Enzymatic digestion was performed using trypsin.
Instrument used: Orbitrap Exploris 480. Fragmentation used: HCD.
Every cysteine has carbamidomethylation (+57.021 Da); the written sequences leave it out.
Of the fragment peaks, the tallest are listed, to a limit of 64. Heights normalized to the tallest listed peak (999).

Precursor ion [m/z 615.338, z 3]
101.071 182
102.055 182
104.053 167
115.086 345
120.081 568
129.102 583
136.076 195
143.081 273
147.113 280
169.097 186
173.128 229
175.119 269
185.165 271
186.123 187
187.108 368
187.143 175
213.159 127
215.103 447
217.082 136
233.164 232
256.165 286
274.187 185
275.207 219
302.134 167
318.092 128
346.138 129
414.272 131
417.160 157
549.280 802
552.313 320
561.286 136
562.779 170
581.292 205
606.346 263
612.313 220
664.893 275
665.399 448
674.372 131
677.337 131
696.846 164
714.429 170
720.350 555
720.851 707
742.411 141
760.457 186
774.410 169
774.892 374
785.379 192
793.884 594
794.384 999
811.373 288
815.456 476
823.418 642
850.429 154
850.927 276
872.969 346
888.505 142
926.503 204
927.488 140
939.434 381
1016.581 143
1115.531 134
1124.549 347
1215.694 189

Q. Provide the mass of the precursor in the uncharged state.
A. With 1.00728 as the proton mass, (m/z − 1.00728) × 3 = 1842.992 Da.

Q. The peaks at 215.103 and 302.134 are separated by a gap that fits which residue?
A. The observed gap, 87.031, agrees with the residue mass of serine (S), 87.032.

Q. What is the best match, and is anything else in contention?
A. VDSDVIDNLIIKEDKK
Confidence in the match: 99%

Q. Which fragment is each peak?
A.
imm(E)	102.055
y1-H2O	129.102
y1	147.113
a2	187.108
b2	215.103
y2	275.207
b3	302.134
b4	417.160
y11^2	664.893
y12^2	714.429
y6	760.457
y14^2	815.456
y15^2	872.969
y10	1215.694
Further peaks fit a co-eluting peptide: AAIFSKVGKQTECFVR (3+), giving b2 143.081, y1 175.119, b3 256.165, y2 274.187, y6 811.373, y7 939.434, y9 1124.549